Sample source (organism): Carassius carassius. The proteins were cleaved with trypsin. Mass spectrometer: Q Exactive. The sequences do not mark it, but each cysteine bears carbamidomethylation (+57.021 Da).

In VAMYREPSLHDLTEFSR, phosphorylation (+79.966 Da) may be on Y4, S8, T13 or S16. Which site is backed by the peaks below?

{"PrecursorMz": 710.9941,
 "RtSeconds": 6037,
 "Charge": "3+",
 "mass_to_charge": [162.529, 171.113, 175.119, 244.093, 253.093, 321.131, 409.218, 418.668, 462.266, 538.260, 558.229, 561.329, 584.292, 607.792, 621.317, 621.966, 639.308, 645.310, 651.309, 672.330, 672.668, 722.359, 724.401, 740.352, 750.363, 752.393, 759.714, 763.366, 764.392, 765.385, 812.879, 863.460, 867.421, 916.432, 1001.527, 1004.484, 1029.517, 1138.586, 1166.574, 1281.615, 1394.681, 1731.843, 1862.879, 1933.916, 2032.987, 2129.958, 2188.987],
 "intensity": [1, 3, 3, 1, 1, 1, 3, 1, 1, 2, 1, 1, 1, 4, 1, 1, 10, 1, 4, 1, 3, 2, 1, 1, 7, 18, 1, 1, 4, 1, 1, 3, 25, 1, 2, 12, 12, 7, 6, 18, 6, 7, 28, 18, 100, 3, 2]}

Site assignment: S8 (VAMYREPS(+79.97)LHDLTEFSR). The evidence from b5 at 621.317 and b6 at 750.363 fits S8 and not Y4. Looking at y6 at 752.393, y7 at 867.421 and y8 at 1004.484, the match is with S8, not with T13. Compatible with y6 at 752.393, y7 at 867.421 and y8 at 1004.484: S8. Not compatible: S16.

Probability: 99%
Interpreted peaks: y15-H3PO4 (1862.879), y7 (867.421), b11-H3PO4 (1281.615), y6 (752.393), y16-H3PO4 (1933.916), b9-H3PO4 (1029.517), y8 (1004.484), y5 (639.308), b6 (750.363), y14-H3PO4 (1731.843), b12-H3PO4 (1394.681), b10-H3PO4 (1166.574), y3 (409.218), b2 (171.113), y1 (175.119), y4 (538.260), b8-H3PO4 (916.432), b5 (621.317), int. HD (253.093)